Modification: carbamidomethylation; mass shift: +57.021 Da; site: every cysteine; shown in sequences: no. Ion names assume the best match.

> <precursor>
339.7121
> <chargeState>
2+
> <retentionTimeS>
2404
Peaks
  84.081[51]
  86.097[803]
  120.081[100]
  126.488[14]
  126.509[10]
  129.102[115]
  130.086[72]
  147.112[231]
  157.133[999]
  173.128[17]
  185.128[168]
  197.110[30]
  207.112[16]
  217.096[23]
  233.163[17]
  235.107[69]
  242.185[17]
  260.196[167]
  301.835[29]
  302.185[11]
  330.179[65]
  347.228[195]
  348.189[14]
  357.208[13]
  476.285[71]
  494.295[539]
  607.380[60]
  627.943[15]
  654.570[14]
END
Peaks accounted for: imm L/I 86.097, a2 157.133, b2 185.128, b5 476.285, y5 494.295, y6 607.380
ID: ALPPPLA [moderate]
Neutral mass: 677.410 Da

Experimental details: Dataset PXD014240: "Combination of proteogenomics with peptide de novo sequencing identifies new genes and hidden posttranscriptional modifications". The sample comes from Sordaria macrospora. Conditions of this sample: strain: R19027 (wild type); genotype: wild type; genome: PRJNA391581; material: mycelium; time: 7 days; medium: BMM liquid medium; method: trypsin digestion, pH 8. Protease used: trypsin.